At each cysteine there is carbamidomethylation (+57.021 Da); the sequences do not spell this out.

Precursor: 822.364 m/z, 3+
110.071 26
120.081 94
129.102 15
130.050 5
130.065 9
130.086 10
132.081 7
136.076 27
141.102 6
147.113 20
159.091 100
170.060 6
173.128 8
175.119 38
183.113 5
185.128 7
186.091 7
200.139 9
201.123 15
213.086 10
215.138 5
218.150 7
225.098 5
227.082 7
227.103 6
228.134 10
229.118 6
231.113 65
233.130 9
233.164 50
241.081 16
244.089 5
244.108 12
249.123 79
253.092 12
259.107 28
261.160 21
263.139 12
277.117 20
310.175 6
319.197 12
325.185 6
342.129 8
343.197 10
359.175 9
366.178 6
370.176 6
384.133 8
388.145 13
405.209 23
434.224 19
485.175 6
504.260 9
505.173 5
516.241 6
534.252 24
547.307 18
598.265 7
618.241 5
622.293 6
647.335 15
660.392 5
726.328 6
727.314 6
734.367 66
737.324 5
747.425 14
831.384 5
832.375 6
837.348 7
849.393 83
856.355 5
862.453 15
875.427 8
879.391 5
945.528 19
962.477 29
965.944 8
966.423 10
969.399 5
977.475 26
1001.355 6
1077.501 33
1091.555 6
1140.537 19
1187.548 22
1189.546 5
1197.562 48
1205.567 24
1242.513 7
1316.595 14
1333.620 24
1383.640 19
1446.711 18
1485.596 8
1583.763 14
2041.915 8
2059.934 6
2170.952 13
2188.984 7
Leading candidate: EFEETMDHLQQDIDSLETER - almost certain
Mods: none
Elemental formula: C102H157N27O42S
Matched intensity: 50%
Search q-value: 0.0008
Explained peaks:
y1	175.12
y3	405.21
y4	534.25
y5	647.34
y6	734.37
y7	849.39
y8	962.48
y9	1077.50
y10	1205.57
y11	1333.62
y12	1446.71
y13	1583.76
y16^2+	965.94
y17	2059.93
b2	277.12
b16^2+	966.42
y4-H2O	516.24
y6-NH3^2+	359.18
y7-H2O	831.38
y7-NH3	832.38
y10-H2O	1187.55
y11-NH3	1316.60
y17-H2O	2041.92
y18-H2O	2170.95
b2-H2O	259.11
b5-H2O	618.24
b10-H2O	1242.51
b12-H2O	1485.60
a2	249.12
internal SL-CO	173.13
internal SL-H2O	183.11
internal SL	201.12
internal DH-CO	225.10
internal DI	229.12
internal DH	253.09
internal DHL	366.18
internal MDH	384.13
Imm-H	110.07
Imm-F	120.08

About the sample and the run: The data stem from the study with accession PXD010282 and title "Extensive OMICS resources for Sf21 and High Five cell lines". The study's record names Spodoptera frugiperda and Trichoplusia ni. Sample details: strain: Sf21; material: cells; extract: tryptic peptides, high pH reversed-phase prefractionated; method: MaxQuant Andromeda peak list, HCD FTMS. Protease: trypsin. Processing: isotope clusters collapsed and converted to charge 1; other peaks left as measured.